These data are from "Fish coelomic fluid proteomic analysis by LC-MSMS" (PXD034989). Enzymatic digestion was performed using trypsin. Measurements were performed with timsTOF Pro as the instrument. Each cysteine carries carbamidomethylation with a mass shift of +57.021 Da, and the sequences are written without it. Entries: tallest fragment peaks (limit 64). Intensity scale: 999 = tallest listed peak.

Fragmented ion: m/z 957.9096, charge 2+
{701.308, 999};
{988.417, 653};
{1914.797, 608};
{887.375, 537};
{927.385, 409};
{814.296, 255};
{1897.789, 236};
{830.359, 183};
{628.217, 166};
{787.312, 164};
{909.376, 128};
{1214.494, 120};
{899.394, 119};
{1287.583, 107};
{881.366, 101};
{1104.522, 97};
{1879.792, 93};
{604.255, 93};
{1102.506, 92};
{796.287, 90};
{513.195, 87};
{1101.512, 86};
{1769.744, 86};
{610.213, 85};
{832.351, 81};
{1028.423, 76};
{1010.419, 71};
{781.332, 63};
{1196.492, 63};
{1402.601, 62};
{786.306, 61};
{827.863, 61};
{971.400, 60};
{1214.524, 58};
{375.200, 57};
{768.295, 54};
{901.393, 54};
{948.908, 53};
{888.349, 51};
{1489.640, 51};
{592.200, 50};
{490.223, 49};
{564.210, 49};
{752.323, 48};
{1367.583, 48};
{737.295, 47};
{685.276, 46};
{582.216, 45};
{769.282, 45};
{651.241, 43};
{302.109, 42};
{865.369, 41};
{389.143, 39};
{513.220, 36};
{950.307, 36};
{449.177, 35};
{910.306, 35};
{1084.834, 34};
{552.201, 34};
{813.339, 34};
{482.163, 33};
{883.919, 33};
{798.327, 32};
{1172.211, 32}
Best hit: FDYSDWLTGEPNDNGGK
Conf.: high, 99%
Also possible: none
Chemical formula: C84H115N21O31
Precursor mass error: -1.1 ppm
Residues the ladder does not order: F1-Y3, N14-K17
Annotation: int(DW) at 302.109, y4+ at 375.200, int(SDW) at 389.143, y5+ at 490.223, b4+ at 513.195, int(YSDW) at 552.201, y6+ at 604.255, b5-H2O+ at 610.213, b5+ at 628.217, y7+ at 701.308, a6+ at 786.306, b6-H2O+ at 796.287, y8-NH3+ at 813.339, b6+ at 814.296, y8+ at 830.359, y9+ at 887.375, b7-H2O+ at 909.376, b7+ at 927.385, parent-H2O++ at 948.908, y10-NH3+ at 971.400, y10+ at 988.417, b8-H2O+ at 1010.419, b8+ at 1028.423, y11+ at 1101.512, y11+ isotope at 1102.506, b10-H2O+ at 1196.492, b10+ at 1214.494, y12+ at 1287.583, y13+ at 1402.601, y14+ at 1489.640, parent+ at 1914.797